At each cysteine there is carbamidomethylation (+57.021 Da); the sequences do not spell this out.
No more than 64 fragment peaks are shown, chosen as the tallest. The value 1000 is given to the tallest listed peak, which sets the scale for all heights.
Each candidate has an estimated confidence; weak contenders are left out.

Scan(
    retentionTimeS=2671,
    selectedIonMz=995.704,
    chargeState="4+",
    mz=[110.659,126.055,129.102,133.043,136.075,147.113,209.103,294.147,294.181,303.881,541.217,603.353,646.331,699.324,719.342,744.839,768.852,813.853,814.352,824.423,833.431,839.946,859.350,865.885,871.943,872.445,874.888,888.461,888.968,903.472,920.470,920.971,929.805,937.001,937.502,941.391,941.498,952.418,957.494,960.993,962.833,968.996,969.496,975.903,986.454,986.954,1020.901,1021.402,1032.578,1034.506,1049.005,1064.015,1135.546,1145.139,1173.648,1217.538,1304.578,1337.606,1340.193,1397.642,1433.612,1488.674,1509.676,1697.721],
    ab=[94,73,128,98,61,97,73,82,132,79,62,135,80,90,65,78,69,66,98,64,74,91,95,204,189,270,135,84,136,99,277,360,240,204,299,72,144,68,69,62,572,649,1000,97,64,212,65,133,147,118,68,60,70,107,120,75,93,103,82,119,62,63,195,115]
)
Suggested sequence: TLTHEHLAMTFDCCYCPPPPCQEAISKEPIVM[+15.9949]K isolated at M+3, 90%
Mods: oxidation on M32 | Chemical formula: C171H266N44O53S6 | Theoretical neutral mass: 3975.7796 Da | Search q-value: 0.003 | From protein: N-acetyltaurine hydrolase (PTER, Q96BW5) | Location: 23-55 | Taxon: Homo sapiens | Precursor neutral mass: 3978.787 Da (M+3 peak) | Residues the ladder does not order: T1-H6, L7-A8, F11-D12, P19-E28, P29-V31
Ions assigned:
| m/z | ion |
|---|---|
| 147.113 | y1+ |
| 294.147 | y2+ |
| 603.353 | y5+ |
| 871.943 | y15++ |
| 920.470 | y16++ |
| 968.996 | y17++ |
| 646.331 | y17+++ |
| 1049.005 | y18++ |
| 719.342 | b6+ |
| 903.472 | b8+ |
| 1034.506 | b9+ |
| 1135.546 | b10+ |
| 1397.642 | b12+ |
| 699.324 | b12++ |
| 859.350 | b14++ |
| 1020.901 | b16++ |
| 129.102 | y1-H2O+ |
| 839.946 | y15-CH4SO++ |
| 937.001 | y17-CH4SO++ |
| 133.043 | C(cam) immonium |
| 136.075 | Y immonium |
| 872.445 | y15++ iso1 |
| 920.971 | y16++ iso1 |
| 937.502 | y17-CH4SO++ iso1 |
| 969.496 | y17++ iso1 |
| 1021.402 | b16++ iso1 |

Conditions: The sample was obtained from Homo sapiens. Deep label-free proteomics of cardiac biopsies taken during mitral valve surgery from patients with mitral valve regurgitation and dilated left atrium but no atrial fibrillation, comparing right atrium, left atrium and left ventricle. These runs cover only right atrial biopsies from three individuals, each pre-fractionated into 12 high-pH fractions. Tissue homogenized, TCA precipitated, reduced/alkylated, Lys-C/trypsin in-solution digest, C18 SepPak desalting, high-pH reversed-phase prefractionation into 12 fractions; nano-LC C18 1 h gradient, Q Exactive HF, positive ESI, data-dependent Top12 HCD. Conditions of this sample: material: right atrium biopsy; clinical group: mitral valve regurgitation; fraction: 10. Protease: trypsin. Fragmentation used: HCD.